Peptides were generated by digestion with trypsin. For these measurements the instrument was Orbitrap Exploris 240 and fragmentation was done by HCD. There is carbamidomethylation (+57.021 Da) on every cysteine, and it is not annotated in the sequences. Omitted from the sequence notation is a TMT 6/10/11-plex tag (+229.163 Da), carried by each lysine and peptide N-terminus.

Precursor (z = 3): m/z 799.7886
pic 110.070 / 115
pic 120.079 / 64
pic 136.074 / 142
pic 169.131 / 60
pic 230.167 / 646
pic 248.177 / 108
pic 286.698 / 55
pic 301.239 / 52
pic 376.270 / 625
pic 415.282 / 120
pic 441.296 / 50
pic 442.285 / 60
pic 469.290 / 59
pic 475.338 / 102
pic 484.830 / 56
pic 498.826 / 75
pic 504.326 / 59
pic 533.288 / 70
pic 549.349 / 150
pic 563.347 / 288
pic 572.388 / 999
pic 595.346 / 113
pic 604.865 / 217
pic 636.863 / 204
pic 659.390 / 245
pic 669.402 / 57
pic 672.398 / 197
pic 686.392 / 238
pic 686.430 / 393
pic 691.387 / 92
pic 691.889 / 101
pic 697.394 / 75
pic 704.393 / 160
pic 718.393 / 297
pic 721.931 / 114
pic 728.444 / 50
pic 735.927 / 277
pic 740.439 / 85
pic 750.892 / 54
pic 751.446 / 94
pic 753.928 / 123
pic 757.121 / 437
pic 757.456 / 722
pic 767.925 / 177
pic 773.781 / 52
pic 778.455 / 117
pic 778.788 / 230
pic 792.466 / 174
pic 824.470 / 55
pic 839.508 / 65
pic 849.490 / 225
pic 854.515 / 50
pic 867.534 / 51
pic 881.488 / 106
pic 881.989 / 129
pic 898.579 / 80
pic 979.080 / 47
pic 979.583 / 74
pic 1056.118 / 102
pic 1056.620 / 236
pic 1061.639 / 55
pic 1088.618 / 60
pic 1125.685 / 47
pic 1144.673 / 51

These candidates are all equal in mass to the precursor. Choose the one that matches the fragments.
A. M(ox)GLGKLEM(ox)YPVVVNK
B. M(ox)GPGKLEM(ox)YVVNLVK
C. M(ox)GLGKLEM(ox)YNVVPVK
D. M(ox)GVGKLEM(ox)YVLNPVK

Option D.

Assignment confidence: 99%
Peak annotations: y1 376.27; y2 475.34; y3 572.39; y3++ 286.70; y4 686.43; y6 898.58; y7 1061.64; b3 533.29; b7++ 595.35; y4-NH3 669.40; y8-CH4SO 1144.67; b3-CH4SO 469.29; b7-CH4SO 1125.69; parent-CH4SO+++ 778.46; imm. Y 136.07; cleaved tag 230.17; parent-CH4SO+++ iso1 778.79